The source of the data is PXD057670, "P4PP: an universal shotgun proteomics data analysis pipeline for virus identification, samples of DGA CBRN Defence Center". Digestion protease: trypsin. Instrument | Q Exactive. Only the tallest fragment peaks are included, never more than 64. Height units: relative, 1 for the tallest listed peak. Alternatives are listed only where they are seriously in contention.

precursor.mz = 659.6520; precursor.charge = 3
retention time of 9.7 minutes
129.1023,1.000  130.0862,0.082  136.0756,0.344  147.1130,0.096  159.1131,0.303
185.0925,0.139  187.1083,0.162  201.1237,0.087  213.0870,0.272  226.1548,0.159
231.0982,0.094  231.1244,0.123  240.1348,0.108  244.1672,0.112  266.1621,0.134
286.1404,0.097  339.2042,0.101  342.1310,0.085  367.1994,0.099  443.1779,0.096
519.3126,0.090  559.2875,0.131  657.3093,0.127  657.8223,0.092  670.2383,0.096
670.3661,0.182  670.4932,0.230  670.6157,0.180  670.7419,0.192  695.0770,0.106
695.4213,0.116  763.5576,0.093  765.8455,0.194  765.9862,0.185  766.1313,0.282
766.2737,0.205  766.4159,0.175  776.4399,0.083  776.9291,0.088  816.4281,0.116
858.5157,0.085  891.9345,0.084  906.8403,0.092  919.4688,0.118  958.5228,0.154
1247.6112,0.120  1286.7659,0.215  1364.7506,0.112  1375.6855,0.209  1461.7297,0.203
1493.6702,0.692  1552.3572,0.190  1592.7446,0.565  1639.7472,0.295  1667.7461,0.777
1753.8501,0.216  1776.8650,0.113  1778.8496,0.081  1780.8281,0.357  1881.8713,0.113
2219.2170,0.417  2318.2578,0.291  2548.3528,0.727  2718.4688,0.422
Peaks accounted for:
129.10	y1-H2O
1493.67	y13
1592.74	y14
1247.61	y11
919.47	y8
1776.87	y16
367.20	b4-H2O
147.11	y1
519.31	y4
130.09	y1-NH3
Leading candidate: EAALVDMVNDGVEDLRCK
Assignment confidence: good, 90%
Error: -0.1 ppm
Observed mass: 1975.934 Da
Residues whose order the peaks leave open: E1-A2, A3-L4, D6-M7, V8-D10, G11-D14, L15-C17